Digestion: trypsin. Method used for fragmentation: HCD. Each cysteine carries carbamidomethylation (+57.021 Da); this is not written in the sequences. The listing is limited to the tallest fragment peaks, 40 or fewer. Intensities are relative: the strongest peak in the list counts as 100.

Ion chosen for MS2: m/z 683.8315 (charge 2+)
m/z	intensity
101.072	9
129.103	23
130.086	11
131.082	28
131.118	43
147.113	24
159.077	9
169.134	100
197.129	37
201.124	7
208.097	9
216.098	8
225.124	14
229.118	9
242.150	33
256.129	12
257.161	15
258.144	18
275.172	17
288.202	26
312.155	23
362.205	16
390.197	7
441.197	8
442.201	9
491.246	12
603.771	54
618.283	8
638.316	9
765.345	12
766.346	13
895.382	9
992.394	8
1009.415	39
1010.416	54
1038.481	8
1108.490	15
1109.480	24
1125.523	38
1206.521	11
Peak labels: {"147.113": "y1 +K", "275.172": "y2 +Q", "362.205": "y3 +S", "491.246": "y4 +E", "638.316": "y5 +F", "1038.481": "y9", "1125.523": "y10 +S", "242.150": "b2 +LQ", "129.103": "y1-H2O", "130.086": "y1-NH3", "257.161": "y2-H2O", "258.144": "y2-NH3", "1108.490": "y10-NH3", "618.283": "y11-H2O++", "225.124": "b2-NH3", "312.155": "b3-NH3", "101.072": "imm. Q"}
Interpretation: LQSGTNQFESQK
How sure: high, 90%
Runners-up: none
Calculated mass: 1365.6525 Da
Precursor mass error: -2.9 ppm
Cleavages seen: 7 of 11
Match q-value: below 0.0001
Residues the ladder does not order: L1-Q2, G4-Q7